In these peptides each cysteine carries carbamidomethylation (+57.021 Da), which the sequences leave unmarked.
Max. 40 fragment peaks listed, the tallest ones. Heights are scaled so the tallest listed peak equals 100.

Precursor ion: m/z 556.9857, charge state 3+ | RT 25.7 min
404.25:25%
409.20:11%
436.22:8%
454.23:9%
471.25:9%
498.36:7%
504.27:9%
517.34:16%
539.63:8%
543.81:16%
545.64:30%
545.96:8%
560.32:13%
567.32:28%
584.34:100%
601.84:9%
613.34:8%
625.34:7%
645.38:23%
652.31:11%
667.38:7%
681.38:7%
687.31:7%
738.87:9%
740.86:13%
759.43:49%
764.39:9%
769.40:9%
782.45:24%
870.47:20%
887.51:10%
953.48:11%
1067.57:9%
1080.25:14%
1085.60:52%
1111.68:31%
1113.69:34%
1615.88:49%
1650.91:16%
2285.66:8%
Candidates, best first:
1) KLDNIPTQNQISAVK: 99%
Modified residues: none
Molecular formula: C72H125N21O24
Matched intensity: 52%
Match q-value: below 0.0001
Precursor neutral mass: 1667.935 Da
Stretches of unproven order: K1-N4, S12-K15
What each peak is:
404.25:25% y(4)
409.20:11% ?
436.22:8% ?
454.23:9% b(4)-NH3
471.25:9% b(4)
498.36:7% ?
504.27:9% b(9)-NH3++
517.34:16% y(5)
539.63:8% ?
543.81:16% ?
545.64:30% ?
545.96:8% ?
560.32:13% ?
567.32:28% b(5)-NH3
584.34:100% b(5)
601.84:9% ?
613.34:8% ?
625.34:7% ?
645.38:23% y(6)
652.31:11% ?
667.38:7% ?
681.38:7% b(6)
687.31:7% ?
738.87:9% ?
740.86:13% ?
759.43:49% y(7)
764.39:9% ?
769.40:9% ?
782.45:24% b(7)
870.47:20% y(8)-NH3
887.51:10% y(8)
953.48:11% ?
1067.57:9% y(10)-H2O
1080.25:14% ?
1085.60:52% y(10)
1111.68:31% ?
1113.69:34% ?
1615.88:49% ?
1650.91:16% ?
2285.66:8% ?

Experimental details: Sample: Flavobacterium johnsoniae. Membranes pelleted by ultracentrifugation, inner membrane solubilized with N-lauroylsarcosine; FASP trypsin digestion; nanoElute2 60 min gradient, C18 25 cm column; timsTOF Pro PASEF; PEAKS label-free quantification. Cleavage enzyme: trypsin. The mass spectrometer was timsTOF Pro.